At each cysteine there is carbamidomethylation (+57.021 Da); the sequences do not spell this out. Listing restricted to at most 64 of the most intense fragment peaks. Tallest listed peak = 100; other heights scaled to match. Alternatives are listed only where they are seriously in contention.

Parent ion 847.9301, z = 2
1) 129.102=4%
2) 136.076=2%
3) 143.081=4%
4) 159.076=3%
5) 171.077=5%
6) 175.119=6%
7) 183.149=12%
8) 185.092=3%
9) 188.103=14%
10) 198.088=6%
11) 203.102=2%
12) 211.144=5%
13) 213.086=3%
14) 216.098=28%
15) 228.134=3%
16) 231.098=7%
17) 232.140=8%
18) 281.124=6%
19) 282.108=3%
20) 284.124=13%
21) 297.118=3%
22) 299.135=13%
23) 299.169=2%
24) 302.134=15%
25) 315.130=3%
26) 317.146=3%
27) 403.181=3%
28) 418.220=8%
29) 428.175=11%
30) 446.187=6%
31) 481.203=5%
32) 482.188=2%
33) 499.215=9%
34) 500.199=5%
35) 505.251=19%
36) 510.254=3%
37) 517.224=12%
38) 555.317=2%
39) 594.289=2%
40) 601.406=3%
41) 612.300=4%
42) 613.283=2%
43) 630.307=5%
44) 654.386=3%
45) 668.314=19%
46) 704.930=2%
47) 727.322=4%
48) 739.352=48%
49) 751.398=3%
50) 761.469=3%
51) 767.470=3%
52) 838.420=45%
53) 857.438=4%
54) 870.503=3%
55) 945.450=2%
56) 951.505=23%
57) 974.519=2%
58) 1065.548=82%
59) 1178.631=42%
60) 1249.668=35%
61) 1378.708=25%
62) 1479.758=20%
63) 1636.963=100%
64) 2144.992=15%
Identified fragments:
mz,ion
175.12,y1
232.14,y2
418.22,y3
505.25,y4
668.31,y5
739.35,y6
838.42,y7
951.51,y8
1065.55,y9
1178.63,y10
1249.67,y11
1378.71,y12
1479.76,y13
216.10,b2
317.15,b3
446.19,b4
517.22,b5
630.31,b6
857.44,b8
198.09,b2-18
299.14,b3-18
428.18,b4-18
499.22,b5-18
500.20,b5-17
612.30,b6-18
613.28,b6-17
727.32,b7-17
188.10,a2
185.09,TT-18 internal
203.10,TT internal
213.09,TE-18 internal
228.13,IN internal
231.10,TE internal
284.12,TEA-18 internal
299.17,AIN internal
302.13,TEA internal
403.18,TTEA internal
136.08,imm. Y
Candidates, best first:
1) NTTEAINLVAYSWGR (firm)
Mods: none
Chemical formula: C75H115N21O24
Calculated mass: 1693.8424 Da
Matched intensity: 74%
Cleavages seen: 13 of 14
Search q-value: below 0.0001
Measured neutral mass: 1693.846 Da
Residues whose order the peaks leave open: N1-T2

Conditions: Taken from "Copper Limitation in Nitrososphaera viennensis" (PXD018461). Species sampled: Nitrososphaera viennensis EN76. For digestion, trypsin was used. Instrument: Q Exactive Plus. Charge deconvolution was applied to those fragments whose charge was readable.